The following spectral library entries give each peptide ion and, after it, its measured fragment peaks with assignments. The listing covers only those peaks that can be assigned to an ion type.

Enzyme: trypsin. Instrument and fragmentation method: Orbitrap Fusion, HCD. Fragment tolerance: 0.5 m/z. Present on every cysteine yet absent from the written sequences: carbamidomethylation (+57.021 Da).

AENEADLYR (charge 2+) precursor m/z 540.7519
173.1[64.6] <a2>;
175.1[42.5] <y1>;
201.1[40.4] <b2>;
451.1[35.5] <y3>;
531.9[100.0] <parent-H2O++>;
566.4[32.2] <y4>;
637.4[57.3] <y5>;
726.3[35.0] <b7-NH3>;
766.4[34.5] <y6>;
880.4[80.9] <y7>;
881.5[52.8] <y7 isotope>
How sure: confident, 99%

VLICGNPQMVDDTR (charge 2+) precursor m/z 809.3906
175.1[9.4] <y1>;
185.1[19.7] <a2>;
213.1[54.1] <b2>;
276.1[33.6] <y2>;
326.2[9.3] <b3>;
506.1[17.5] <y4>;
605.4[11.2] <y5>;
657.4[9.1] <b6>;
703.4[10.2] <y12++>;
961.4[100.0] <y8>;
962.4[37.6] <y8 isotope>;
1075.5[17.3] <y9>;
1132.5[35.7] <y10>;
1133.5[12.3] <y10 isotope>;
1275.5[10.5] <y11-NH3>;
1292.5[51.0] <y11>;
1293.6[17.9] <y11 isotope>;
1405.6[15.2] <y12>
How sure: confident, 99%

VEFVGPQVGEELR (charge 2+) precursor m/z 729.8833
175.1[8.8] <y1>;
201.1[16.5] <a2>;
229.1[57.2] <b2>;
376.2[41.0] <b3>;
458.2[8.5] <b4-NH3>;
492.9[9.7] <y9++>;
542.5[22.2] <y10++>;
546.2[8.1] <y4>;
603.3[29.8] <y5>;
721.0[8.1] <parent-H2O++>;
927.5[42.3] <y8>;
984.5[100.0] <y9>;
985.6[31.6] <y9 isotope>;
1083.5[19.5] <y10>;
1084.6[10.9] <y10 isotope>;
1230.6[14.5] <y11>
How sure: confident, 99%

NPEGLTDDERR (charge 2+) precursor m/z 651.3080
175.0[15.0] <y1>;
331.2[9.5] <y2>;
341.2[10.3] <b3>;
460.3[9.3] <y3>;
511.4[8.7] <b5>;
545.9[26.2] <y9++>;
575.3[62.3] <y4>;
594.4[23.2] <b6-H2O or y10++>;
612.4[10.6] <b6>;
642.7[100.0] <parent-H2O++>;
727.3[10.2] <b7>;
774.4[8.3] <y6-NH3>
How sure: confident, 99%

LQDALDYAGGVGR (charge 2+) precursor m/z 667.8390
158.0[21.9] <y1-NH3>;
175.2[25.1] <y1>;
225.0[20.0] <b2-NH3>;
242.1[24.9] <b2>;
357.1[29.1] <b3>;
428.3[23.9] <b4>;
445.2[20.7] <y5>;
516.4[19.8] <y6>;
679.4[28.0] <y7>;
794.4[55.0] <y8>;
907.4[42.5] <y9>;
1093.5[100.0] <y11>;
1094.5[28.3] <y11 isotope>;
1103.6[65.5] <b11>
How sure: confident, 99%